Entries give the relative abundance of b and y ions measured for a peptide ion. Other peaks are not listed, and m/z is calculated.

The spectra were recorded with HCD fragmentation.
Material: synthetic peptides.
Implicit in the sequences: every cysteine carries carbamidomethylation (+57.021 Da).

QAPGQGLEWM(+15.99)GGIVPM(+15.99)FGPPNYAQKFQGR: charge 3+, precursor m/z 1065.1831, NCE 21
175.119 1 y1+
200.103 14 b2+
232.140 4 y2+
297.156 2 b3+
354.177 3 b4+
360.199 2 y3+
482.236 4 b5+
499.264 1 y8++
507.267 3 y4+
539.257 1 b6+
652.341 2 b7+
653.339 18 y11++
681.849 11 y12++
755.383 7 y13++
781.384 3 b8+
828.901 1 y14++
834.458 1 y7+
877.428 100 y15++
926.962 15 y16++
967.463 2 b9+
983.504 1 y17++
997.521 1 y8+
1012.015 4 y18++
1040.525 15 y19++
1114.043 9 y20++
1207.083 13 y21++
1271.604 8 y22++
1305.670 3 y11+
1328.146 2 y23++
1341.626 2 b13+
1356.657 10 y24++
1362.691 2 y12+
1420.686 1 y25++
1440.694 9 b14+
1449.197 2 y26++
1497.723 16 y27++
1509.760 1 y13+
1753.848 2 y15+

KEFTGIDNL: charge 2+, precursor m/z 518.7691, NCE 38
132.102 45 y1+
246.145 13 y2+
258.145 26 b2+
361.172 2 y3+
405.213 34 b3+
506.261 19 b4+
563.282 100 b5+
676.366 53 b6+
791.393 56 b7+
905.436 16 b8+

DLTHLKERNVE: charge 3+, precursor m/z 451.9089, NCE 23
148.060 7 y1+
229.118 10 b2+
247.129 1 y2+
330.166 1 b3+
354.706 1 b6++
387.709 2 y6++
444.251 5 y7++
467.225 1 b4+
512.780 11 y8++
517.273 2 y4+
554.299 7 b9++
563.304 100 y9++
580.309 1 b5+
603.833 10 b10++
619.846 4 y10++
646.315 3 y5+
774.410 1 y6+
887.495 3 y7+

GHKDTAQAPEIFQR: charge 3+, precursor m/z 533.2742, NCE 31
175.119 4 y1+
195.088 9 b2+
282.169 1 y4++
303.178 3 y2+
305.651 3 b6++
323.183 1 b3+
369.680 4 b7++
395.216 55 y6++
405.199 6 b8++
430.735 3 y7++
438.210 2 b4+
450.246 19 y3+
453.725 1 b9++
518.246 2 b10++
539.257 2 b5+
563.330 35 y4+
610.294 6 b6+
692.373 26 y5+
702.367 2 y12++
738.353 6 b7+
789.425 100 y6+
809.390 14 b8+
860.462 16 y7+
988.521 1 y8+
1035.485 2 b10+

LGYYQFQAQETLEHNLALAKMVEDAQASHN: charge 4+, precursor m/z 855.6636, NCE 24
171.113 2 b2+
270.120 2 y2+
334.176 9 b3+
357.152 1 y3+
428.189 1 y4+
434.203 1 y12+++
497.239 3 b4+
551.235 1 y10++
556.247 1 y5+
615.283 1 y11++
616.972 1 y17+++
625.298 4 b5+
627.284 2 y6+
650.801 1 y12++
659.986 1 y18+++
697.681 1 y19+++
707.343 1 y13++
731.364 1 y20+++
742.311 2 y7+
742.862 1 y14++
772.366 4 b6+
774.378 2 y21+++
799.404 1 y15++
817.064 3 y22+++
817.411 4 b21+++
840.743 7 y23+++
850.433 2 b22+++
854.902 1 b14++
856.425 100 y16++
871.354 4 y8+
883.429 7 y24+++
893.448 1 b23+++
900.425 1 b7+
911.923 1 b15++
924.955 2 y17++
931.790 1 b24+++
932.452 19 y25+++
955.469 1 b25+++
975.138 11 y26+++
989.476 1 y18++
1003.984 1 b17++
1021.834 1 b27+++
1029.493 10 y27+++
1046.018 1 y19++
1060.526 1 b18++
1083.847 2 y28+++
1096.045 1 b19++
1096.531 3 b29+++
1096.542 3 y20++
1099.521 1 b9+
1101.463 3 y10+
1102.854 3 y29+++
1160.092 1 b20++
1161.063 1 y21++
1225.092 1 y22++
1225.612 1 b21++
1228.563 1 b10+
1229.558 1 y11+
1260.611 1 y23++
1300.595 1 y12+
1324.640 1 y24++
1398.174 1 y25++

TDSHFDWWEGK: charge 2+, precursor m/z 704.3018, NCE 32
147.113 24 y1+
204.134 100 y2+
217.082 19 b2+
304.114 3 b3+
333.177 36 y3+
441.173 26 b4+
484.219 2 y7++
519.256 26 y4+
538.217 2 b8++
552.749 33 y8++
588.241 17 b5+
596.265 32 y9++
653.778 6 y10++
703.268 39 b6+
705.336 25 y5+
820.362 29 y6+
889.348 27 b7+
967.431 50 y7+
1075.427 20 b8+
1104.490 8 y8+
1191.522 7 y9+
1204.469 9 b9+
1261.491 2 b10+

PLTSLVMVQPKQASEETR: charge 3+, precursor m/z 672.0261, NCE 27
175.119 10 y1+
211.144 49 b2+
276.167 8 y2+
312.192 15 b3+
399.224 5 b4+
512.308 8 b5+
523.267 15 y9++
587.297 7 y10++
636.831 9 y11++
692.321 7 y6+
702.351 21 y12++
751.885 35 y13++
808.427 26 y14++
820.380 8 y7+
851.943 35 y15++
902.467 100 y16++
959.009 21 y17++
1045.527 24 y9+
1173.586 6 y10+

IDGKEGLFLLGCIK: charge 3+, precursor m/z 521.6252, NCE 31
147.113 9 y1+
229.118 15 b2+
260.197 11 y2+
286.140 1 b3+
295.670 8 y5++
352.212 3 y6++
357.195 1 b7++
414.235 2 b4+
420.228 9 y3+
425.746 1 y7++
430.729 4 b8++
477.249 100 y4+
482.288 1 y8++
543.277 3 b5+
575.320 2 y10++
590.333 99 y5+
600.299 11 b6+
639.368 5 y11++
667.879 22 y12++
703.417 38 y6+
713.383 22 b7+
725.392 43 y13++
850.486 16 y7+
860.451 33 b8+
963.570 2 y8+
973.535 11 b9+
1020.591 10 y9+
1149.634 10 y10+
1303.672 1 b12+

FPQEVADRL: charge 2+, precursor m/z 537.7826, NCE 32
132.102 2 y1+
245.128 11 b2+
287.171 2 y5++
288.203 14 y2+
373.187 4 b3+
403.230 7 y3+
415.722 3 y7++
464.248 100 y8++
474.267 26 y4+
502.230 5 b4+
573.336 33 y5+
601.298 1 b5+
702.378 65 y6+
830.437 70 y7+
927.489 17 y8+